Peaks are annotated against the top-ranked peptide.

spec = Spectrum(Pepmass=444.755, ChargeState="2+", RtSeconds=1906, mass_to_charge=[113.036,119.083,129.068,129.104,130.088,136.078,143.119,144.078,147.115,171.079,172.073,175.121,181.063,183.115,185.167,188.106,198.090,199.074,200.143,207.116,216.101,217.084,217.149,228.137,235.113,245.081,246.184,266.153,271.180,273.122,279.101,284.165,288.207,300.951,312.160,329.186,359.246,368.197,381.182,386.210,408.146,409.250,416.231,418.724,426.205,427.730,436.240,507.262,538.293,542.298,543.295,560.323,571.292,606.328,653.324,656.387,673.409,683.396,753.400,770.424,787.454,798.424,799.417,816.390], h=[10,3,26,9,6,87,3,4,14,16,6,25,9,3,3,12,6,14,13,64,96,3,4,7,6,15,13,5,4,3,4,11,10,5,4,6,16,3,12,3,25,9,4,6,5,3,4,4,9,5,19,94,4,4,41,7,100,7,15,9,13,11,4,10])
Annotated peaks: 175.121 (y1 +R), 288.207 (y2 +I), 359.246 (y3 +A), 560.323 (y5 +NS), 673.409 (y6 +L), 787.454 (y7 +N), 216.101 (b2 +TN), 329.186 (b3 +L), 271.180 (y2-NH3), 543.295 (y5-NH3), 656.387 (y6-NH3), 770.424 (y7-NH3), 198.090 (b2-H2O), 199.074 (b2-NH3), 312.160 (b3-NH3), 426.205 (b4-NH3), 188.106 (a2), 436.240 (precursor-NH3(2+)), 200.143 (internal-NL-CO), 228.137 (internal-NL), 273.122 (internal-NSA), 386.210 (internal-LNSA)
Sequence: TNLNSAIR
P(correct): 99%
Calculated mass: 887.4825 Da
Explained intensity: 48%
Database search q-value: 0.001
Organism: Brochothrix thermosphacta
Residues whose order the peaks leave open: N4-S5
Likely interfering peptide: AYDEYVK, charge 2, m/z 444.22; its peaks: 147.115 (y1), 235.113 (b2), 246.184 (y2), 409.250 (y3), 538.293 (y4), 653.324 (y5), 816.390 (y6)

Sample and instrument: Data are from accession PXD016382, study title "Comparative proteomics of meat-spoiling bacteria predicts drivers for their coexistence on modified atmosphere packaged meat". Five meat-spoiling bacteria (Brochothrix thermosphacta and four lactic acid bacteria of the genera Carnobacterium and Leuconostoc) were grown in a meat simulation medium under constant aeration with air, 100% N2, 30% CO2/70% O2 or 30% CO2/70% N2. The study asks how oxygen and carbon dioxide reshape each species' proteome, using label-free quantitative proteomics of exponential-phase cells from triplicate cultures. The sample was digested using trypsin. The peptide ions were fragmented by HCD; the mass spectrometer was Q Exactive HF-X.